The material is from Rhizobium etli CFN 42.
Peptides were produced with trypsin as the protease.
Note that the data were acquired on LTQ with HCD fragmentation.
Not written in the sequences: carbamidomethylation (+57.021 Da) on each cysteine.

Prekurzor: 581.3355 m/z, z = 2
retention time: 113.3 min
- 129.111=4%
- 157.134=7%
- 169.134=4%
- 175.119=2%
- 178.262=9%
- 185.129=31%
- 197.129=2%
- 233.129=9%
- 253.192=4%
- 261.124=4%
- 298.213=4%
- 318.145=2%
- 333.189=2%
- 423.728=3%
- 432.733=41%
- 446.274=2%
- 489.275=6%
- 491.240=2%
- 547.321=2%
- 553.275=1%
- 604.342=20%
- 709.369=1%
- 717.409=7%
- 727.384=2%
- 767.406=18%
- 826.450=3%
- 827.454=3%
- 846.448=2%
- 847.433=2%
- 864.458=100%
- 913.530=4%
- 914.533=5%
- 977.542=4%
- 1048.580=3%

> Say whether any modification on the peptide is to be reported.
No, nothing to report.

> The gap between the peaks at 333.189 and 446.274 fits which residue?
The gap amounts to 113.085; the matching residue is leucine or isoleucine (L/I) at residue mass 113.084.

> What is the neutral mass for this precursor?
1160.656 Da, obtained as 2 × (m/z − 1.00728).

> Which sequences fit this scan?
IAIPYGTLSAR - near certain

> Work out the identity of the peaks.
y8+ at 864.46, y8++ at 432.73, b2+ at 185.13, y6+ at 604.34, y7+ at 767.41, int PY-CO at 233.13, a2+ at 157.13, y9++ at 489.28, int PY at 261.12, y9+ at 977.54, b3+ at 298.21, y10+ at 1048.58, y8-H2O++ at 423.73, y1+ at 175.12, y4+ at 446.27, y5+ at 547.32, y8-H2O+ at 846.45, y8-NH3+ at 847.43, int PYG at 318.15, y3+ at 333.19

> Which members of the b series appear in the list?
b2 and b3.